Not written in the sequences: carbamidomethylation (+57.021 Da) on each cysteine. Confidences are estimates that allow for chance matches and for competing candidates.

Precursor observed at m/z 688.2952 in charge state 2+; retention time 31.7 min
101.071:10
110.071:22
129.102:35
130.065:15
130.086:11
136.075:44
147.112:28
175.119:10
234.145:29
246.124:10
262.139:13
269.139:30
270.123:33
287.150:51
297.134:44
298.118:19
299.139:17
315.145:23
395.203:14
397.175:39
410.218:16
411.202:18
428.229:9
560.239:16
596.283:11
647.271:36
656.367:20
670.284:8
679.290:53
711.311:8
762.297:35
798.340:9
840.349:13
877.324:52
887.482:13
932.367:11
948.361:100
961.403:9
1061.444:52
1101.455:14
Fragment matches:
ion	m/z
y1 +K	147.112
y2 +S	234.145
y3 +M[+31.9898]	397.175
y4 +Y	560.239
y5 +S	647.271
y6 +D	762.297
y7 +D	877.324
y8 +A	948.361
y9 +I	1061.444
b2 +QW	315.145
b3 +I	428.229
y1-18	129.102
y1-17	130.086
b2-18	297.134
b2-17	298.118
b3-18	410.218
b3-17	411.202
b5-18	596.283
b6-18	711.311
b7-18	798.340
b8-18	961.403
a1	101.071
a2	287.150
precursor-18^2	679.290
imm. Y	136.075
Proposed peptides:
1) QWIADDSYM[+31.9898]SK (high, 90%)
PTMs: dioxidation on M9 | Elemental formula: C59H86N14O22S | Mass error: -0.2 ppm | Bond coverage: 9 of 10 | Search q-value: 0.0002 | Order not shown by the fragments: Q1-W2

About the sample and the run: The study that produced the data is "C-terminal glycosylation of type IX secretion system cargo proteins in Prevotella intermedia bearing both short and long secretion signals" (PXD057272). The biological source of the sample is Prevotella intermedia ATCC 25611 = DSM 20706. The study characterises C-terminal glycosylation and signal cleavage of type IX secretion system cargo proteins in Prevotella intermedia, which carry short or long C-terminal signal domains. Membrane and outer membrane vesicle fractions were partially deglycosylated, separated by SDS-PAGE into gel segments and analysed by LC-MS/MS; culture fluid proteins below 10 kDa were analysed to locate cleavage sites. Experimental condition: strain: ATCC 25611; medium: brain-heart infusion and tryptic soy broth with hemin, vitamin K and cysteine; time: 24 h growth. Digestion was done with trypsin. The instrument used was Orbitrap Fusion Lumos.